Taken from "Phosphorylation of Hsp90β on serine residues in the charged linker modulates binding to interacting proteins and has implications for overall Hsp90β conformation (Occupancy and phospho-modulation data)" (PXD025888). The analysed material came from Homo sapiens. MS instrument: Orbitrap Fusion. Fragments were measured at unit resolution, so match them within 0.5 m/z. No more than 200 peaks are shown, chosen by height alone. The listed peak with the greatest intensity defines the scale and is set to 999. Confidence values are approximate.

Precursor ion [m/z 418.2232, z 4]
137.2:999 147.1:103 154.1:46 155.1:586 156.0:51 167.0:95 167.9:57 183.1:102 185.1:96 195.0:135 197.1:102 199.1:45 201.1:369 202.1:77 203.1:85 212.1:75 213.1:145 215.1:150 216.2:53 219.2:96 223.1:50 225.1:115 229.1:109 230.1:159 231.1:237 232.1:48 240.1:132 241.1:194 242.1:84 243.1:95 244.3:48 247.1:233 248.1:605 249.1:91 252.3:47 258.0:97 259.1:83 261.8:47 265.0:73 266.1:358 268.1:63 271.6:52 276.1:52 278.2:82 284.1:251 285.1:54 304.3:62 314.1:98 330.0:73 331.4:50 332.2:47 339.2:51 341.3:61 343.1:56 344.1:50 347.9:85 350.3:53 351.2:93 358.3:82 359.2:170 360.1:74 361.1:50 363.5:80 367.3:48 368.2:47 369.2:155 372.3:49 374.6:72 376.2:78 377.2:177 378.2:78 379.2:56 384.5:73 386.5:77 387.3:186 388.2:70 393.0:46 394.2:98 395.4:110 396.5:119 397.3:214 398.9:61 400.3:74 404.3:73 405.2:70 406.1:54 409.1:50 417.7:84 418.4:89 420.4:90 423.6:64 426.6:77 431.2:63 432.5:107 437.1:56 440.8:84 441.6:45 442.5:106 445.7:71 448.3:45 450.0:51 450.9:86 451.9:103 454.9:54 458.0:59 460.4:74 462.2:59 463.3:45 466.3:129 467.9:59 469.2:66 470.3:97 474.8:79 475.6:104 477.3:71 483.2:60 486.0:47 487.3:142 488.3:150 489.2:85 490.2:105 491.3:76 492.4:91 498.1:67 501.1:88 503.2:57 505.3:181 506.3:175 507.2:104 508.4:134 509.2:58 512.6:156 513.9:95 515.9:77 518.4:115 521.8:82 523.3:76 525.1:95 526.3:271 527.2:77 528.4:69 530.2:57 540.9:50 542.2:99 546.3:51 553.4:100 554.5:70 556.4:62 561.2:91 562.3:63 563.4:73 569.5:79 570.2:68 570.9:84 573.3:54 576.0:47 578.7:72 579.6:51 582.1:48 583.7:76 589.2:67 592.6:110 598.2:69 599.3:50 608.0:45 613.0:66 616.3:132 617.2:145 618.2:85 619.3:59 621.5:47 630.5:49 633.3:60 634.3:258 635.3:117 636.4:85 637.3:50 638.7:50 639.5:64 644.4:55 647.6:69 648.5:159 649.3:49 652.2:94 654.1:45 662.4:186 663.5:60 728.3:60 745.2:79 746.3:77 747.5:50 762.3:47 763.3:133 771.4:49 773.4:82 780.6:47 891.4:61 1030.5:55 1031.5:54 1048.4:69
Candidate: VEEQK[+8.0142]EEQK[+8.0142]ELEK[+8.0142]
Confidence: 99%
Modifications: a heavy SILAC label on K5, a heavy SILAC label on K9 and a heavy SILAC label on K13; Molecular formula: C51[13C]18H116N12[15N]6O28; Precursor error: +0.3 ppm; Explained intensity: 18%; Backbone bonds with an ion: 7 of 12; Organism: Homo sapiens
Identified fragments: 155.1 (y(1)) | 284.1 (y(2)) | 397.3 (y(3)) | 526.3 (y(4)) | 662.4 (y(5)) | 229.1 (b(2)) | 440.8 (b(7) 2+) | 137.2 (y(1)-H2O) | 266.1 (y(2)-H2O) | 201.1 (a(2)) | 527.2 (y(4) iso1) | 663.5 (y(5) iso1)